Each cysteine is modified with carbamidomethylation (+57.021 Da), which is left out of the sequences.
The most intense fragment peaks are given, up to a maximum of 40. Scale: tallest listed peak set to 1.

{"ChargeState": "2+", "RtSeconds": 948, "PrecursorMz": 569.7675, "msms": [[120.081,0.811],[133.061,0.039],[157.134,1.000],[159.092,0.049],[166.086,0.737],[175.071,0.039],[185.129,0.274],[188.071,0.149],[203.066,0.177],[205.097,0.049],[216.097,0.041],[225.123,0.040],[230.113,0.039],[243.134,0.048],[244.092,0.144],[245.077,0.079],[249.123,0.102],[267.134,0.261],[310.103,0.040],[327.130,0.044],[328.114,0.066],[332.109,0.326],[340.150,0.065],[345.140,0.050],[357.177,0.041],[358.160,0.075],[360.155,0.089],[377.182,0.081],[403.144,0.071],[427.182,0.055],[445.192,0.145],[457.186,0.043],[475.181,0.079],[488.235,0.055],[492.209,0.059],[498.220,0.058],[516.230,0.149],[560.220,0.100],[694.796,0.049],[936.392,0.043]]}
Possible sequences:
1. AISDELDQTF (80%)
Fragment annotation: imm F 120.081 | a2 157.134 | y1 166.086 | internal SD-28 175.071 | b2 185.129 | internal SD 203.066 | internal DQ-28 216.097 | internal EL-18 225.123 | internal QT 230.113 | internal EL 243.134 | internal DQ 244.092 | internal DE 245.077 | y2-18 249.123 | y2 267.134 | internal DQT-18 327.130 | internal SDE 332.109 | internal DEL-18 340.150 | internal DQT 345.140 | internal LDQ 357.177 | internal DEL 358.160 | y3-18 377.182 | internal ISDE 445.192 | a5 488.235 | y4-18 492.209 | b5-18 498.220 | b5 516.230 | y8-18 936.392

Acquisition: The sample was digested using trypsin. Tandem mass spectra were obtained on Orbitrap Exploris 240.